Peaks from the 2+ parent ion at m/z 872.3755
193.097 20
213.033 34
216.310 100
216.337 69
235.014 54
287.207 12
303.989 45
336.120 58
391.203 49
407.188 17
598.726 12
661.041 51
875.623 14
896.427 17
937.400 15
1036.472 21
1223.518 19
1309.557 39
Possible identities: {"GYDVSGEVQSDSEPM[Oxidation]K": "highly likely, 90%"}
Calculated monoisotopic mass: 1742.7305 Da | Share of listed intensity explained: 31% | Source protein: BOS complex subunit NOMO1 (nomo, X1WEJ6) | Residues: 207-222 | Neutral mass: 1742.736 Da | Order taken from the database: G1-D3, S5-E7, Q9-E13, P14-K16
Annotation: 391.203 is y3 +PM[Oxidation]K; 937.400 is y8; 1036.472 is y9 +V; 1309.557 is y12 +SGE; 336.120 is b3 +GYD; 193.097 is a2

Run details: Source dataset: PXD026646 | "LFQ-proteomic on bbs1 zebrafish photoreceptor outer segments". The sample is from Danio rerio. Outer segments isolated from dissected retinae, sucrose gradient enrichment, iST kit digestion (trypsin), iRT spike-in; nanoLC C18 (M-Class) on Q Exactive HF-X, DDA top20 HCD, label-free quantification. Proteolysis: trypsin. Peptide fragmentation: HCD.